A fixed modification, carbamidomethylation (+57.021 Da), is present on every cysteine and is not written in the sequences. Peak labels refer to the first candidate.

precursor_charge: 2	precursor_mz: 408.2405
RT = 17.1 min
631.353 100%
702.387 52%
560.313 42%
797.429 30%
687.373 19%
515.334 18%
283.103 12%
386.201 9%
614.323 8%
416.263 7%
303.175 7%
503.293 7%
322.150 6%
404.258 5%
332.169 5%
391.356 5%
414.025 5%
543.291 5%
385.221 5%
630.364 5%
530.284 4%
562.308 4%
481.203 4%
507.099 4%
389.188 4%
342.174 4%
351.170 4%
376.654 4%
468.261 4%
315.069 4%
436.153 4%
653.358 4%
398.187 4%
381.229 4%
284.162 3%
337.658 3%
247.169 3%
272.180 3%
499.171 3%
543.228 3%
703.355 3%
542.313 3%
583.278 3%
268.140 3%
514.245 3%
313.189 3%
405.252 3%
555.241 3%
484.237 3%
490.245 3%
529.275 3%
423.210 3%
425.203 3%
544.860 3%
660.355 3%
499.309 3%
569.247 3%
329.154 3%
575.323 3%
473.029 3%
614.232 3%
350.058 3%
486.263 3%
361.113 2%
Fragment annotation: y3 = 416.263 | y4 = 503.293 | y5 = 560.313 | y6 = 631.353 | y7 = 702.387 | b4 = 313.189 | y4-NH3 = 486.263 | y5-H2O = 542.313 | y5-NH3 = 543.291 | y6-NH3 = 614.323 | internal-GSQI = 386.201
First choice: LAAGSQIR (very strong, 99%)
Molecular formula: C34H62N12O11
Explained intensity: 48%
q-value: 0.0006
Protein: Pseudouridine synthase (CCNA_02059, A0A0H3C9P6)
Position in protein: 58-65
Protein's organism: Caulobacter vibrioides
Measured neutral mass: 814.466 Da

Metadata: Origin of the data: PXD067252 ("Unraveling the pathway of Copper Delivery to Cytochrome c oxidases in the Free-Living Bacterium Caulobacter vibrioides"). Sample from Caulobacter vibrioides NA1000. Sample details: strain: NA1000; material: whole cells. Protease: trypsin. Recorded on timsTOF Pro.